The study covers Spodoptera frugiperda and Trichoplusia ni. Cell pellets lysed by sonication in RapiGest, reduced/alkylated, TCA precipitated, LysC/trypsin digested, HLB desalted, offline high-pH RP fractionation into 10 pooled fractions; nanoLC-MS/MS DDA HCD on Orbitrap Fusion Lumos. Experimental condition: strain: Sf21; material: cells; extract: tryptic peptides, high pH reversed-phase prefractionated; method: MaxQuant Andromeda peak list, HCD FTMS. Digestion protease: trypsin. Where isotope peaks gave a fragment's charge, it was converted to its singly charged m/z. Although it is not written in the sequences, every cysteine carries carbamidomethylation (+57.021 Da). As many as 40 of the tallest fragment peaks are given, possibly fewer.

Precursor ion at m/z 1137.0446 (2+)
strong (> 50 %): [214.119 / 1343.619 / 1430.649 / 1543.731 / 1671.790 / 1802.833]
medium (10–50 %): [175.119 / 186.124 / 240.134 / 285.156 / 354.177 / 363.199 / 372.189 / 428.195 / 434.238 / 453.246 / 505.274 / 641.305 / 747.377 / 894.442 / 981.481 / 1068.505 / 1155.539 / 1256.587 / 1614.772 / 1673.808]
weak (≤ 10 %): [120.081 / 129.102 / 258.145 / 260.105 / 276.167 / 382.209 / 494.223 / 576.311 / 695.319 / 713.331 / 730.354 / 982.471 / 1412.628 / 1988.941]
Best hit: NVASVMGALSSTSSSFGNAAASTR
Match confidence: 99%
Formula: C92H153N29O36S | Monoisotopic mass: 2272.0754 Da | Residues whose order the peaks leave open: N1-V2, G17-N18
Interpreted peaks: [(120.08, "imm F"), (175.12, "y1"), (186.12, "a2"), (214.12, "b2"), (240.13, "internal VAS-H2O"), (258.15, "internal VAS"), (260.11, "internal MGA"), (276.17, "y2"), (285.16, "b3"), (354.18, "b4-H2O"), (363.20, "y3"), (372.19, "b4"), (434.24, "y4"), (453.25, "b5-H2O"), (505.27, "y5"), (576.31, "y6"), (641.31, "b7-H2O"), (713.33, "b8-NH3"), (730.35, "b8"), (747.38, "y8"), (894.44, "y9"), (981.48, "y10"), (1068.51, "y11"), (1155.54, "y12"), (1256.59, "y13"), (1343.62, "y14"), (1412.63, "y15-H2O"), (1430.65, "y15"), (1543.73, "y16"), (1614.77, "y17"), (1671.79, "y18"), (1802.83, "y19"), (1988.94, "y21")]